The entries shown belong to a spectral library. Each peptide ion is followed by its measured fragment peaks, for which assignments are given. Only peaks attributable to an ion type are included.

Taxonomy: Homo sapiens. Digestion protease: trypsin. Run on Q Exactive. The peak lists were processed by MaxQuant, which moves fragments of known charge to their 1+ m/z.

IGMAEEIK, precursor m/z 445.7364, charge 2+
pico 143.1168 intens. 3 a(2)
pico 147.1116 intens. 4 y(1)
pico 171.1118 intens. 7 b(2)
pico 189.0680 intens. 1 internal-GM
pico 201.0860 intens. 6 internal-AE
pico 259.0911 intens. 1 internal-EE
pico 260.1042 intens. 2 internal-GMA
pico 260.1949 intens. 10 y(2)
pico 330.1274 intens. 7 internal-AEE
pico 371.2278 intens. 3 y(3)-H2O
pico 389.1499 intens. 3 internal-GMAE
pico 389.2391 intens. 5 y(3)
pico 461.1674 intens. 4 internal-MAEE
pico 500.2739 intens. 1 y(4)-H2O
pico 518.2808 intens. 5 y(4)
pico 589.3153 intens. 19 y(5)
pico 631.2789 intens. 4 b(6)
pico 720.3563 intens. 22 y(6)
pico 777.3763 intens. 100 y(7)
Reliability: 99%

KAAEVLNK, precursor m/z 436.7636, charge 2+
pico 147.1119 intens. 30 y(1)
pico 244.1284 intens. 7 y(2)-NH3
pico 261.1549 intens. 34 y(2)
pico 272.1231 intens. 9 internal-AAE
pico 300.1545 intens. 6 internal-AEV
pico 357.2145 intens. 4 y(3)-NH3
pico 374.2396 intens. 17 y(3)
pico 383.1866 intens. 6 b(4)-NH3
pico 428.2501 intens. 54 p-NH3++
pico 473.3071 intens. 6 y(4)
pico 602.3480 intens. 5 y(5)
pico 612.3758 intens. 7 b(6)
pico 673.3851 intens. 54 y(6)
pico 744.4222 intens. 72 y(7)
pico 872.5108 intens. 100 p
Reliability: 99%

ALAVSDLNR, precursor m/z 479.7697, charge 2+
pico 157.1329 intens. 42 a(2)
pico 175.1179 intens. 12 y(1)
pico 185.1279 intens. 42 b(2)
pico 256.1646 intens. 21 b(3)
pico 289.1602 intens. 3 y(2)
pico 402.2451 intens. 18 y(3)
pico 517.2692 intens. 4 y(4)
pico 604.3029 intens. 73 y(5)
pico 703.3740 intens. 42 y(6)
pico 774.4065 intens. 100 y(7)
Reliability: 99%